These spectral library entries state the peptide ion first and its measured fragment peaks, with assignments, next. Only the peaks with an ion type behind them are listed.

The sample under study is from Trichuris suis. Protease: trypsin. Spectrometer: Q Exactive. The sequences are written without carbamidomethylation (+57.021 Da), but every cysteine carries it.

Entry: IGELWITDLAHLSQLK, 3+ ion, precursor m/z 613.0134
129.10  22 y1-H2O
130.09  14 y1-NH3
143.12  14 a2
147.11  22 y1
159.09  75 immonium W
171.11  64 b2
187.07  23 int. GE
187.14  6 int. IT-CO
197.13  7 int. IT-H2O
201.12  11 int. LS
215.14  18 int. IT
243.13  11 int. EL
260.20  11 y2
300.15  97 b3
312.16  6 int. ITD-H2O
330.17  14 int. ITD
363.22  13 y6(2+)
385.24  7 a4
413.24  11 b4
455.28  10 y8(2+)
475.29  34 y4
486.23  22 int. GELW
512.79  8 y9(2+)
516.25  7 int. WITD
563.32  34 y10(2+)
571.33  6 a5
588.37  32 y5
599.32  8 b5
619.86  27 y11(2+)
704.39  11 y12-NH3(2+)
712.90  16 y12(2+)
725.43  47 y6
796.47  39 y7
909.55  25 y8
1024.58  32 y9
1107.62  6 y10-H2O
1108.61  6 y10-NH3
1125.63  100 y10
1238.71  38 y11
1424.78  7 y12
Conf.: 99%

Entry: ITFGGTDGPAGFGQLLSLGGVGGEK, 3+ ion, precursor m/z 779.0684
173.13  9 int. LS-CO
177.10  17 int. FG-CO
186.09  12 int. GQ
187.14  9 a2
197.13  10 b2-H2O
199.18  11 int. LL-CO
201.12  9 int. LS
205.10  21 int. FG
215.14  10 b2
227.18  7 int. LL
258.14  8 y2-H2O
390.20  36 y4
489.27  10 y5
546.29  26 y6
603.31  99 y7
692.33  8 b7
716.40  35 y8
731.33  8 b8-H2O
749.35  9 b8
803.43  100 y9
899.43  9 b10-H2O
916.51  64 y10
956.45  15 b11-H2O
974.46  26 b11
1029.59  22 y11
1103.52  7 b12-H2O
1121.52  7 b12
1288.61  9 b14-H2O
1289.59  8 b14-NH3
1306.61  14 b14
Conf.: 99%

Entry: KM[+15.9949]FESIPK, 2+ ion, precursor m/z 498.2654
70.07  100 immonium P
84.04  4 immonium E-H2O
84.08  74 immonium K-NH3
86.10  43 immonium L/I
101.11  8 a1
102.06  3 immonium E
104.05  5 immonium M
120.08  10 immonium F
129.10  58 y1-H2O
130.09  10 y1-NH3
147.11  22 y1
212.14  5 b2-CH4SO
226.16  18 y2-H2O
227.14  3 y2-NH3
244.17  66 y2
276.14  2 b2
277.12  2 int. FE
295.11  4 int. M[+15.9949]F
346.14  5 int. FES-H2O
357.25  3 y3
364.15  5 int. FES
424.15  4 int. M[+15.9949]FE
466.27  3 precursor-CH4SO(2+)
511.19  3 int. M[+15.9949]FES
621.27  3 b5-H2O
639.28  5 b5
688.36  4 b6-CH4SO
720.39  5 y6
734.36  3 b6-H2O
752.36  5 b6
Conf.: 99%